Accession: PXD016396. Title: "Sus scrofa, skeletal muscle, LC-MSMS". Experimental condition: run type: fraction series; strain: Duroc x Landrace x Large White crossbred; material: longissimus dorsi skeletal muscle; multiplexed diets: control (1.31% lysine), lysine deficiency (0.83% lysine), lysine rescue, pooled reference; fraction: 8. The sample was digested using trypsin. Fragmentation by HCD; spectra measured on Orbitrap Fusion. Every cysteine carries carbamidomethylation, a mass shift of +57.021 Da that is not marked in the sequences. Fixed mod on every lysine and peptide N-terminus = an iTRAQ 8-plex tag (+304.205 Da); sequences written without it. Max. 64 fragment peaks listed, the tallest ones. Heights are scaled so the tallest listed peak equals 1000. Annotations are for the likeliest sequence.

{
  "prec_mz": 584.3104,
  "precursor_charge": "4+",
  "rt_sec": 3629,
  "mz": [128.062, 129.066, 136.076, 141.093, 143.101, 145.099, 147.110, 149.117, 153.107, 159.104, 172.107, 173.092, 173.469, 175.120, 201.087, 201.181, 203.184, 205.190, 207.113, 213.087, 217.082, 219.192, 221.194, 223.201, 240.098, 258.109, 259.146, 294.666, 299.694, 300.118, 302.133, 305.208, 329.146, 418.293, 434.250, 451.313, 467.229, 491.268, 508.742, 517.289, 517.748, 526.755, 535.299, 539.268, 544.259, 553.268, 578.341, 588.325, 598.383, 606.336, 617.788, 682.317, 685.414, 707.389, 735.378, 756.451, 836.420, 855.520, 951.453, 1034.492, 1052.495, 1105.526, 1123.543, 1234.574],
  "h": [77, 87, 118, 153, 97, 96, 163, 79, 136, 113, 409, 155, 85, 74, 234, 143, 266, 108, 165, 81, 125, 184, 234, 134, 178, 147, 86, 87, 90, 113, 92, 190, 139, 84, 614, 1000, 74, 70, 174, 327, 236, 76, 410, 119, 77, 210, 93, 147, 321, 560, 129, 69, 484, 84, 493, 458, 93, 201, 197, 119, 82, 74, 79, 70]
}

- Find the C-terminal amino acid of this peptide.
  Lysine [K].

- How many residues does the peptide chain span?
  16 residues long.

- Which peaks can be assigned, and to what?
  451.313	y1 +K
598.383	y2 +F
299.694	y2^2
685.414	y3 +S
756.451	y4 +A
855.520	y5 +V
434.250	b1 +E
535.299	b2 +T
606.336	b3 +A
735.378	b4 +E
836.420	b5 +T
951.453	b6 +D
1052.495	b7 +T
1123.543	b8 +A
517.289	b2-18
588.325	b3-18
1034.492	b7-18
1105.526	b8-18
1234.574	b9-18
578.341	a3
173.092	TA internal
201.087	AE internal
217.082	TD internal
240.098	EQ-18 internal
258.109	EQ internal
302.133	TAE internal
329.146	AEQ internal

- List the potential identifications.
  ETAETDTAEQVVASFK
Certainty: 0.99

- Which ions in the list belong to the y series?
  y1, y2, y3, y4 and y5.

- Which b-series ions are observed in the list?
  b1, b2, b3, b4, b5, b6, b7 and b8.

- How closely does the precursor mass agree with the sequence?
  The calculated m/z comes out at 584.3126, for an error of -3.7 ppm.